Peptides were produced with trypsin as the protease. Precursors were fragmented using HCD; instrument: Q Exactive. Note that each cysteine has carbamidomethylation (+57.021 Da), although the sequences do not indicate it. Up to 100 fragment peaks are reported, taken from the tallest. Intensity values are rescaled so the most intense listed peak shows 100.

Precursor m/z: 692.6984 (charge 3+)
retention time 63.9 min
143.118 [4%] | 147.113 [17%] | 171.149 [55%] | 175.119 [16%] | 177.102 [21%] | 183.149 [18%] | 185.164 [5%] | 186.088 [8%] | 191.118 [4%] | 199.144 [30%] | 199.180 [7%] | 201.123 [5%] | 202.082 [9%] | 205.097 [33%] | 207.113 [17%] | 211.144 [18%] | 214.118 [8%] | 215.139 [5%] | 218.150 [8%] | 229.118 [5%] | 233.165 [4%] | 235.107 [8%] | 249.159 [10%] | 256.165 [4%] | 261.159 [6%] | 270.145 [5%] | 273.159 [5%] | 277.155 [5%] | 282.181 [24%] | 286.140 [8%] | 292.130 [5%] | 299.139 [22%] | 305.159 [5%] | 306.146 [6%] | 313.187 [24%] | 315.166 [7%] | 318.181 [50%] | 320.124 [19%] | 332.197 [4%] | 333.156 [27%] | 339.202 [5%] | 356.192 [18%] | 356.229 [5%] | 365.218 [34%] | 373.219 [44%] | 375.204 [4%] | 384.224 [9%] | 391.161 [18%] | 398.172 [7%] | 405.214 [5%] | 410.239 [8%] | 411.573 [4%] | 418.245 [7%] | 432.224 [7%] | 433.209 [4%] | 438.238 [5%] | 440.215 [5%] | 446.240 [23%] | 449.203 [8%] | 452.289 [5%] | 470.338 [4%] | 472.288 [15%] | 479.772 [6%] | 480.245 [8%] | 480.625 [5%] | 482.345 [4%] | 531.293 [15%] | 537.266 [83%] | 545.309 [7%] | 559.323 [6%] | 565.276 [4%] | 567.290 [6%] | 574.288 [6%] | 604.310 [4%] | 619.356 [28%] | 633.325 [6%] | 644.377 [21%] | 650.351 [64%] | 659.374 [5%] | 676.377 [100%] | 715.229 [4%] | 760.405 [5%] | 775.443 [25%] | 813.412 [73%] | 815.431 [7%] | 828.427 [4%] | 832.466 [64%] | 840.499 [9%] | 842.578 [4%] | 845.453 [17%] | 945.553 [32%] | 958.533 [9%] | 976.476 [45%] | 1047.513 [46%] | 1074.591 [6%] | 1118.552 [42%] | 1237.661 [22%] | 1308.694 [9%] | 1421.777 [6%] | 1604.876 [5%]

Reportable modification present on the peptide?
No modifications to list.

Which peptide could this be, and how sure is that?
{"VVNAFLSNIAAYYIGDFAK": "secure, 99%"}

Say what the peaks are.
y1	147.11
y2	218.15
y3	365.22
y4	480.25
y5	537.27
y6	650.35
y7	813.41
y8	976.48
y9	1047.51
y10	1118.55
b2	199.14
b3	313.19
b4	384.22
b5	531.29
b6	644.38
b8	845.45
b9	958.53
y2-17	201.12
y6-17	633.33
b8-17	828.43
a2	171.15
a4	356.23
int. IAA	256.17
int. IGD	286.14
int. AAY	306.15
int. LSN	315.17
int. GDF	320.12
int. AFL	332.20
int. NAF	333.16
int. GDFA	391.16
int. AYY	398.17
int. VNAF	432.22
int. IGDF	433.21
int. YYI	440.22
int. NAFL	446.24
int. YIGD	449.20